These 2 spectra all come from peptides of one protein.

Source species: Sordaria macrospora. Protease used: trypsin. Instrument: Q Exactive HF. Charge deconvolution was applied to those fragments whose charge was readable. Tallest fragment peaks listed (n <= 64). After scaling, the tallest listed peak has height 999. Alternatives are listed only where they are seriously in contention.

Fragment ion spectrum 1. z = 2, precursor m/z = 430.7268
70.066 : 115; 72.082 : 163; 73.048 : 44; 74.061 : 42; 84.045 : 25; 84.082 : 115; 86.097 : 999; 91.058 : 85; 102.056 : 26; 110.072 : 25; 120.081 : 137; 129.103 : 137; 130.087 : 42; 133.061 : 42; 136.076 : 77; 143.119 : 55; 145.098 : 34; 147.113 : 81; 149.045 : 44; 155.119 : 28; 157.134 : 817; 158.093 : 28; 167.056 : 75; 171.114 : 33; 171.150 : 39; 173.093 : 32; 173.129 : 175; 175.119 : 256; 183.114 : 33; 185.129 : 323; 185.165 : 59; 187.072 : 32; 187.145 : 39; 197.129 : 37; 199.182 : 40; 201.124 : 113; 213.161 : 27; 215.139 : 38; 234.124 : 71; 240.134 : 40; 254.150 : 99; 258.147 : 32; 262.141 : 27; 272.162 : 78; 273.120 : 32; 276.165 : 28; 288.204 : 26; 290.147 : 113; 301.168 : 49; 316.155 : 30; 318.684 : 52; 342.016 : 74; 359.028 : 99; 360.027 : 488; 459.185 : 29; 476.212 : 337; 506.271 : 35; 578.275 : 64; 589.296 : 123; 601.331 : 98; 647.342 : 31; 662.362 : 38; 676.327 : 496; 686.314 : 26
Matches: {"ALSLGEDR": "98%"}
Ions assigned: {"imm(E-H2O)": 84.045, "imm(L/I)": 86.097, "imm(E)": 102.056, "internal LG-CO": 143.119, "a2": 157.134, "y1-NH3": 158.093, "internal LG": 171.114, "internal LS-CO": 173.129, "y1": 175.119, "internal LS-H2O": 183.114, "b2": 185.129, "internal GE": 187.072, "internal LS": 201.124, "internal SLG-H2O": 240.134, "b3-H2O": 254.150, "internal SLG": 258.147, "b3": 272.162, "y2-NH3": 273.120, "y2": 290.147, "y4-NH3": 459.185, "y4": 476.212, "y5": 589.296, "y6": 676.327}

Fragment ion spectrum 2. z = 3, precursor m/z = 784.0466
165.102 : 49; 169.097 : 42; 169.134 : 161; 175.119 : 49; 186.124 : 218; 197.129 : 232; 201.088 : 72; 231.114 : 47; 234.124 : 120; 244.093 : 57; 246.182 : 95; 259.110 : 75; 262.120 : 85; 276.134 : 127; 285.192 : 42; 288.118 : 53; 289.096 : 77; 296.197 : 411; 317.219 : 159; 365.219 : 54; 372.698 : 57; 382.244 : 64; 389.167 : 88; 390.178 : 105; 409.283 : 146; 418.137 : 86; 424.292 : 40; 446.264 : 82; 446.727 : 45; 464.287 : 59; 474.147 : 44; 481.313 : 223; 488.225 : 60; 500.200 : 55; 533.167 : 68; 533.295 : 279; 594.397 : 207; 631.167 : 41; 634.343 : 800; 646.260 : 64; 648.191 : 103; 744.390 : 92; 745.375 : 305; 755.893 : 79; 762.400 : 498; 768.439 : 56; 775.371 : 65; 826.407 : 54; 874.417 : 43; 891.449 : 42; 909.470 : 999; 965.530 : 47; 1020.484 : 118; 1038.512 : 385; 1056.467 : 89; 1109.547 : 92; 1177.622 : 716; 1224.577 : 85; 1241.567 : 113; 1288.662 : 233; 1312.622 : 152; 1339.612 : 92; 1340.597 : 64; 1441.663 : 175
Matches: {"GKPVVIC[+71.0371]NEDDAEFQTSEAVK": "90%"}
Ions assigned: {"b2-NH3": 169.097, "internal PV-CO": 169.134, "b2": 186.124, "internal PV": 197.129, "internal AE": 201.088, "internal NE": 244.093, "y2": 246.182, "internal FQ": 276.134, "internal SEA": 288.118, "internal C[+71.0371]N": 289.096, "internal PVV": 296.197, "y3": 317.219, "b4-NH3": 365.219, "y7-H2O(2+)": 372.698, "b4": 382.244, "internal TSEA": 389.167, "internal PVVI": 409.283, "internal C[+71.0371]NE": 418.137, "internal KPVV": 424.292, "y4": 446.264, "y8-NH3(2+)": 446.727, "b5-NH3": 464.287, "internal NEDD": 474.147, "b5": 481.313, "internal C[+71.0371]NED": 533.167, "y5": 533.295, "b6": 594.397, "y6": 634.343, "y7-H2O": 744.390, "y7-NH3": 745.375, "y7": 762.400, "b7": 768.439, "y8-H2O": 891.449, "y8": 909.470, "y9": 1038.512, "y10": 1109.547, "y11": 1224.577, "b12": 1312.622, "y12": 1339.612, "b13": 1441.663}

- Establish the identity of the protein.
  glutamine--fructose-6-phosphate transaminase (isomerizing) (SMACR_00314, A0A8S9A5X9).

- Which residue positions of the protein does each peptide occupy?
  ALSLGEDR (507-514), GKPVVICNEDDAEFQTSEAVK (633-653).

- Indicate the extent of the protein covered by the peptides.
  29 of 700 residues covered (4%).